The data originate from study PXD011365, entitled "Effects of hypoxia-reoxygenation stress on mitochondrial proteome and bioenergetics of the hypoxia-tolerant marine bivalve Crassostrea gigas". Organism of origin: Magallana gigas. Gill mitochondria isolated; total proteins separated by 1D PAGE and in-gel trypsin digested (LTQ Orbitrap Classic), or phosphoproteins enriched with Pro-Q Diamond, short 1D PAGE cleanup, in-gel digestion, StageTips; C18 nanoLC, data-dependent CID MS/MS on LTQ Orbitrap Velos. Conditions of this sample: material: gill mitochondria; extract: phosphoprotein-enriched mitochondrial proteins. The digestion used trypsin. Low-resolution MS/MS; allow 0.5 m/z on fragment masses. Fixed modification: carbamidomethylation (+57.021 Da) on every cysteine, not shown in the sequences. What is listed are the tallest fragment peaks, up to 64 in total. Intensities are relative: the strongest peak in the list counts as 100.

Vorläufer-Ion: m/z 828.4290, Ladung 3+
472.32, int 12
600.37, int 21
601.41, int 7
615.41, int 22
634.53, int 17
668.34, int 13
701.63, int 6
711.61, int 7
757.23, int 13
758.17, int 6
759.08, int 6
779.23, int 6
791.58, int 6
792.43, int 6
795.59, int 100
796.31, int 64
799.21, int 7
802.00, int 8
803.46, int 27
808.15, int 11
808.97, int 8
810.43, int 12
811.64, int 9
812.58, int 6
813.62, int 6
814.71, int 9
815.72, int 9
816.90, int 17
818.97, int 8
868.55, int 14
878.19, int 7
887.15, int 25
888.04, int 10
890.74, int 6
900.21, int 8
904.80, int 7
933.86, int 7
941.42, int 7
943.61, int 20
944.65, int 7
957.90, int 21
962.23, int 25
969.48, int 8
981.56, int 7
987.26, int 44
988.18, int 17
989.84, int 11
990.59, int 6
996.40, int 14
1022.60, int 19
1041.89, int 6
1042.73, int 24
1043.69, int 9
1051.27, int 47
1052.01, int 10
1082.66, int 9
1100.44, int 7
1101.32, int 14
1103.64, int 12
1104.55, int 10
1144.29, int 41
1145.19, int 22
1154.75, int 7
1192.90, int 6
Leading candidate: VPSVQSIEELNALCIDDKPVEK (near certain)
Modifications: only the fixed ones
Molecular formula: C107H179N27O38S
Precursor error: +1.1 ppm
Bonds covered: 11 of 21
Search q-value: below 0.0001
Source protein: 28S ribosomal protein S7, mitochondrial (CGI_10026789, K1QWE2)
Protein's organism: Magallana gigas
Neutral mass: 2482.265 Da
Order not fixed by the main ion series: S3-V4, S6-I7, N11-A12, C14-D17, P19-K22
Peak annotations: y4 at 472.32, y5 at 600.37, y5 isotope at 601.41, b12(2+) at 634.53, y12(2+) at 701.63, b7 at 711.61, y21(3+) at 795.59, y15(2+) at 887.15, y8 or y16(2+) at 943.61, b9 at 969.48, y17(2+) at 987.26, y18(2+) at 1051.27, b10 at 1082.66, y9 at 1103.64, y20(2+) at 1144.29, y21(2+) at 1192.90